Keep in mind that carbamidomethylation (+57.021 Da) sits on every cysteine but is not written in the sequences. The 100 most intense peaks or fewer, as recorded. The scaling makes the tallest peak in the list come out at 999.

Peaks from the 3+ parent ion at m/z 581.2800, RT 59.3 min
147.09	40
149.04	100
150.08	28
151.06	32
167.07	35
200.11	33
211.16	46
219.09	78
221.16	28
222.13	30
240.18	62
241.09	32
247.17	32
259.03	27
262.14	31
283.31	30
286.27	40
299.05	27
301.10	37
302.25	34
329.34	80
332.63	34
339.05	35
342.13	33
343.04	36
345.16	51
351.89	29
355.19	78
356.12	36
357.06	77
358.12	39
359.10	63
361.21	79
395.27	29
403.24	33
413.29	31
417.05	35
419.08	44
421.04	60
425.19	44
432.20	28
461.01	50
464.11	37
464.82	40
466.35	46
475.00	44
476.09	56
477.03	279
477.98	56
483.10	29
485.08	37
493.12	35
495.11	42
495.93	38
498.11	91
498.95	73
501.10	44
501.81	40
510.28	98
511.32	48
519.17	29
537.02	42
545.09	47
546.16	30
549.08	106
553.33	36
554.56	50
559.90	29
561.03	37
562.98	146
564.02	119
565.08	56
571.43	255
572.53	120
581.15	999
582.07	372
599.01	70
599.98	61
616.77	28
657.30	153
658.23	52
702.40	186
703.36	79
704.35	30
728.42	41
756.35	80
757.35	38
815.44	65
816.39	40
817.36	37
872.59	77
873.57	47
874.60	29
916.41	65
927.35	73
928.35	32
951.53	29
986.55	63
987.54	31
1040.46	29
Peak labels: 147.09: y1 | 262.14: y2 | 361.21: y3 | 571.43: y5 | 702.40: y6 | 815.44: y7 | 872.59: y8 | 986.55: y9 | 395.27: b3 | 510.28: b4 | 657.30: b5 | 329.34: b5²⁺ | 756.35: b6 | 927.35: b8 | 1040.46: b9 | 572.53: y5 M+1 | 658.23: b5 M+1 | 703.36: y6 M+1 | 757.35: b6 M+1 | 816.39: y7 M+1 | 873.57: y8 M+1 | 928.35: b8 M+1 | 987.54: y9 M+1
Candidate: HEQDM[+15.9949]VNGIMPIVDK (firm)
Modified residues: oxidation on M5
Formula: C73H120N20O25S2
Calculated monoisotopic mass: 1740.8175 Da
Intensity explained: 26%
Neutral mass: 1740.818 Da
Residues the ladder does not order: H1-Q3, P11-I12

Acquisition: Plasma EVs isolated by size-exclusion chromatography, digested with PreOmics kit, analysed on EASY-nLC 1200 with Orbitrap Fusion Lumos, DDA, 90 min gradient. The sample: material: plasma extracellular vesicles. The enzyme used for digestion was trypsin. Instrument: Orbitrap Fusion Lumos, HCD. Expect fragment mass errors of up to 0.5 m/z.